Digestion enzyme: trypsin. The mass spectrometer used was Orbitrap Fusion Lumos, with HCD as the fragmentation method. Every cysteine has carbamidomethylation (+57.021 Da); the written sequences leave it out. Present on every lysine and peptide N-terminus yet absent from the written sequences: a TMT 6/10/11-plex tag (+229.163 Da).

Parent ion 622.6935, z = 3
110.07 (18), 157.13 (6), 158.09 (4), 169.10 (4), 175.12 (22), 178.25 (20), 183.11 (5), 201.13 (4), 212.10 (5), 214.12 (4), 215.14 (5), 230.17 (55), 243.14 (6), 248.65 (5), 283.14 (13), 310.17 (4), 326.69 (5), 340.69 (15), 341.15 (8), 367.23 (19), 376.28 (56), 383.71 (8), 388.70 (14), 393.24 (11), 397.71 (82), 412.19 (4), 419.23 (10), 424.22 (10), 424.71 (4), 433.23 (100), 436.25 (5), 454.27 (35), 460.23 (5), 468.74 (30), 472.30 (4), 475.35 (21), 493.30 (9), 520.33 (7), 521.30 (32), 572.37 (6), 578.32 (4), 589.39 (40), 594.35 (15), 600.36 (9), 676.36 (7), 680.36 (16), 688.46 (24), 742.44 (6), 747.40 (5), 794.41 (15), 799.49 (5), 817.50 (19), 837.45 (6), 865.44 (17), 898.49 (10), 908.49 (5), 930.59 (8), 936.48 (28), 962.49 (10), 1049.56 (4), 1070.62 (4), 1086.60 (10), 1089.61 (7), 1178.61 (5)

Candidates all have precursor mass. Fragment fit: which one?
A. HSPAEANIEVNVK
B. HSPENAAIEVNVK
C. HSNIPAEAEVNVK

Result: B, HSPENAAIEVNVK. Matching b and y ions: 12 for A, 18 for B and 9 for C.

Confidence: 0.99
Explained peaks: 110.07 Imm-H; 214.12 VN internal; 215.14 IE-CO internal; 230.17 cleaved tag; 243.14 IE internal; 340.69 b4 2+; 341.15 PEN internal; 367.23 b1; 376.28 y1; 388.70 b5-H2O 2+; 397.71 b5 2+; 412.19 PENA internal; 424.22 b6-H2O 2+; 424.71 b6-NH3 2+; 433.23 b6 2+; 436.25 b2-H2O; 454.27 b2; 460.23 b7-NH3 2+; 468.74 b7 2+; 475.35 y2; 572.37 y3-NH3; 589.39 y3; 680.36 b4; 688.46 y4; 794.41 b5; 799.49 y5-H2O; 817.50 y5; 837.45 a6; 865.44 b6; 908.49 a7; 930.59 y6; 936.48 b7; 1049.56 b8; 1178.61 b9